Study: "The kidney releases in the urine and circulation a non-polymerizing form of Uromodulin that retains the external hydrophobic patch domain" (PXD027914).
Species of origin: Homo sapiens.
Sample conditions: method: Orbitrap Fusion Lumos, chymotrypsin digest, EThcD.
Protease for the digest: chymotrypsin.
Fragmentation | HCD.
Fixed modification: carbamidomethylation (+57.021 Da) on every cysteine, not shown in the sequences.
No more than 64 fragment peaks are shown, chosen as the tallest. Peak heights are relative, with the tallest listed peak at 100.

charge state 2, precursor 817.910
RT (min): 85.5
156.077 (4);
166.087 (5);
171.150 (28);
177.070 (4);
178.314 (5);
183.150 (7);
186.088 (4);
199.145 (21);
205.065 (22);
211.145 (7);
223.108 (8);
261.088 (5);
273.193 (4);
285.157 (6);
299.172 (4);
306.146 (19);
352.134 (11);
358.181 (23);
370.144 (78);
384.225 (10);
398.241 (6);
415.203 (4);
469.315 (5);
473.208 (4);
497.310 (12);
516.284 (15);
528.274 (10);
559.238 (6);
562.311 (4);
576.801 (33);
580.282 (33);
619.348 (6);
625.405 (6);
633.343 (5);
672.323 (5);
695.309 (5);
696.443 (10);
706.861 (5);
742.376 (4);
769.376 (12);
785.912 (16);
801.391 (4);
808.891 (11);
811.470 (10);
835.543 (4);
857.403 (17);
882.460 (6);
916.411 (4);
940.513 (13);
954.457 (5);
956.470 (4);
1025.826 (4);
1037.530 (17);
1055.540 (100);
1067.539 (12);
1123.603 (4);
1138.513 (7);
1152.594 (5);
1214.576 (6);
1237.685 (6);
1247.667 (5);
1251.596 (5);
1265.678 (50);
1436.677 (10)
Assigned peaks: 166.087 = y1+, 223.108 = y2+, 370.144 = y3+, 580.282 = y5+, 695.309 = y6+, 1138.513 = y10+, 1251.596 = y11+, 1436.677 = y13+, 199.145 = b2+, 384.225 = b4+, 497.310 = b5+, 625.405 = b6+, 696.443 = b7+, 811.470 = b8+, 940.513 = b9+, 1055.540 = b10+, 528.274 = b10++, 1152.594 = b11+, 576.801 = b11++, 1265.678 = b12+, 633.343 = b12++, 706.861 = b13++, 306.146 = y3-CH4SO+, 352.134 = y3-H2O+, 516.284 = y5-CH4SO+, 1037.530 = b10-H2O+, 1247.667 = b12-H2O+, 171.150 = a2+, 469.315 = a5+, 1237.685 = a12+, 785.912 = prec-CH4SO++, 177.070 = internal-M[Oxidation]G-CO, 183.150 = internal-PI-CO, 186.088 = internal-GQ, 205.065 = internal-M[Oxidation]G, 211.145 = internal-PI, 285.157 = internal-VGQ, 299.172 = internal-GQL, 358.181 = internal-PIM[Oxidation], 398.241 = internal-VGQL, 415.203 = internal-PIM[Oxidation]G, 473.208 = internal-DPIM[Oxidation]
Likeliest peptide: VVGQLKADEDPIM[Oxidation]GF
Confidence in the match: 0.99
Mods: oxidation on M13
Chemical formula: C72H115N17O24S
Monoisotopic mass: 1633.8022 Da
Intensity explained: 83%
Bond coverage: 12 of 14
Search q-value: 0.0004
Protein: Nuclear transport factor 2 (NUTF2, P61970)
Species: Homo sapiens
Measured neutral mass: 1633.805 Da
Stretches of unproven order: G3-Q4